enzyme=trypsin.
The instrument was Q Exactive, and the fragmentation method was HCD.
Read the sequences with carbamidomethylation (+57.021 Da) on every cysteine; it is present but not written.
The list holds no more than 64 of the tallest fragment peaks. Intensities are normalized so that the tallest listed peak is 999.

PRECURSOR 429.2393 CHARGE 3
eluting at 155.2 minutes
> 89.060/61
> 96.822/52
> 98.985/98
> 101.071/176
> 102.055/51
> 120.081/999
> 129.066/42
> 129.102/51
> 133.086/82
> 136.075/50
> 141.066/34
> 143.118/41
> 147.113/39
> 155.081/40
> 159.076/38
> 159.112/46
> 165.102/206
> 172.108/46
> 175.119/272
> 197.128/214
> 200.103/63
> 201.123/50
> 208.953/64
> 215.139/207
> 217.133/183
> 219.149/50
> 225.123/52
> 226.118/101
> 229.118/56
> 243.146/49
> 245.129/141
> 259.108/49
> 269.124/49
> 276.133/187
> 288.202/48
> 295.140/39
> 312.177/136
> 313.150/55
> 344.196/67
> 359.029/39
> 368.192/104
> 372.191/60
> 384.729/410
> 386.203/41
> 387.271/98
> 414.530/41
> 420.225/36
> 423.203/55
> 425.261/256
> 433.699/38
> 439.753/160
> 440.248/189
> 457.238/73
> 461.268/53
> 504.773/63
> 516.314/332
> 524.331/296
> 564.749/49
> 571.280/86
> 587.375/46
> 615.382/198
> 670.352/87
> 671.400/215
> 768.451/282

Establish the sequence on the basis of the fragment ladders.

A neutral mass of 1284.696 Da follows from the precursor at m/z 429.2393 with charge 3+.

y-ion series, C-terminus onward, starting at 19.018 (water plus a proton):
y1 175.119: +156.101 = R
y2 312.177: +137.058 = H
y3 425.261: +113.084 = L/I
y4 524.331: +99.070 = V
y5 671.400: +147.069 = F
y6 768.451: +97.051 = P
How far from the last y ion to MH+? 517.25 = a stretch that the mass alone does not identify

The steps fix [517.25 Da]PFVLHR, where a mass stands for residues that they leave open. Leu and Ile weigh the same, so both are written L.

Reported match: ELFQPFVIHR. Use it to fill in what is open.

517.25 Da is ELFQ, whose residues add up to 517.254.
The whole peptide comes to 1284.698 Da, against 1284.696 measured.

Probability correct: 99%
Fragment ions: 120.081 [imm(F)], 384.729 [y6++], 524.331 [y4], 768.451 [y6], 175.119 [y1], 425.261 [y3], 671.400 [y5], 215.139 [a2], 440.248 [y7-NH3++], 276.133 [FQ internal], 217.133 [PF-CO internal], 101.071 [imm(Q)], 245.129 [PF internal], 312.177 [y2], 226.118 [QP internal], 344.196 [PFV internal], 372.191 [b3-H2O], 225.123 [b2-H2O], 102.055 [a1]